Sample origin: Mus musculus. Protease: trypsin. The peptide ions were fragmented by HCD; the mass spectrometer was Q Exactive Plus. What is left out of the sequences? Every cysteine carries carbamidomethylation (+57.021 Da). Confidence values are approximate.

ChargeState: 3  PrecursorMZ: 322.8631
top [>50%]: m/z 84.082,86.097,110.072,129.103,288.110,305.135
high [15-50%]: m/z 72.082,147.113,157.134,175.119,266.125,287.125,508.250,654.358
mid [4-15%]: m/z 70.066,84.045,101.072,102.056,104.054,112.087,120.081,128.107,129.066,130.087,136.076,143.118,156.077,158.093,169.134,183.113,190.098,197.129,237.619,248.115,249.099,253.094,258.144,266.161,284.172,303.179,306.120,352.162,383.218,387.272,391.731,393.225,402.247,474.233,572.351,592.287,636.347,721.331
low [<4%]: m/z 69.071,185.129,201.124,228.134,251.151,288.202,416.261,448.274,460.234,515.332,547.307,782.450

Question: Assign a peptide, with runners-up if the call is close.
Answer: AIKEQLHK
Chance of being right: 99%

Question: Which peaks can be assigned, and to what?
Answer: 84.05 (Imm-E-H2O) | 84.08 (Imm-K-NH3) | 86.10 (Imm-L/I) | 101.07 (Imm-Q) | 102.06 (Imm-E) | 110.07 (Imm-H) | 129.10 (y1-H2O) | 130.09 (y1-NH3) | 147.11 (y1) | 157.13 (a2) | 185.13 (b2) | 266.16 (y2-H2O) | 284.17 (y2) | 383.22 (y6-NH3++) | 391.73 (y6++) | 448.27 (y7++) | 508.25 (internal EQLH) | 636.35 (y5-H2O) | 654.36 (y5) | 782.45 (y6)

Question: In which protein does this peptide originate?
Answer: Nuclear distribution protein nudE-like 1 (Ndel1, Q9ERR1), residues 106 to 113.

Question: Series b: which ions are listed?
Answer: b2.

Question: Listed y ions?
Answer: y1, y2, y5, y6 and y7.